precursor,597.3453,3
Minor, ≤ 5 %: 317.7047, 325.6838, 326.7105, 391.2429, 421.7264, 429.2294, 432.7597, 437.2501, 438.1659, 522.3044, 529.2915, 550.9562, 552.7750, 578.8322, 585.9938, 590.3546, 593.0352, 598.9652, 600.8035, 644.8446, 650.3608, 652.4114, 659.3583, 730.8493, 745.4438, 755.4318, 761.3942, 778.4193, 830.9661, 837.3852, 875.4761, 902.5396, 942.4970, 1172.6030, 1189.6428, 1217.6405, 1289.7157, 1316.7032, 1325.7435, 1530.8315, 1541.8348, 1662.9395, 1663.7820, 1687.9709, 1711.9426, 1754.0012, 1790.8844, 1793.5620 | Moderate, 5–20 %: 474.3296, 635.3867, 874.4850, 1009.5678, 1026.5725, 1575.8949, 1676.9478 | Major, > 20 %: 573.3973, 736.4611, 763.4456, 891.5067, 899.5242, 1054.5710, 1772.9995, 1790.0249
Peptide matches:
* LTLHGLQQYYVK[hydroxyisobutyryl]LK, high, 90%
Intensity explained: 78%; Residues whose order the peaks leave open: L3-H4, L13-K14
Fragment ions: 1790.02 = parent, 736.46 = y5, 891.51 = b8, 899.52 = y6, 573.40 = y4, 1054.57 = b9, 763.45 = b7, 1026.57 = a9, 1676.95 = y13, 474.33 = y3, 1575.89 = y12, 635.39 = b6, 874.49 = b8-NH3, 1217.64 = b10, 1189.64 = a10, 437.25 = b8-H2O(2+), 1325.74 = y10, 1530.83 = b12, 600.80 = b10-NH3(2+), 522.30 = b5, 590.35 = internal YVK[hydroxyisobutyryl]L, 745.44 = b7-H2O, 1316.70 = b11

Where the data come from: Sample species: Mus musculus. Conditions of this sample: material: kidney. Protease for the digest: trypsin. The experiment used timsTOF Pro as its mass spectrometer. Note that fragments of known charge are reported as if singly charged.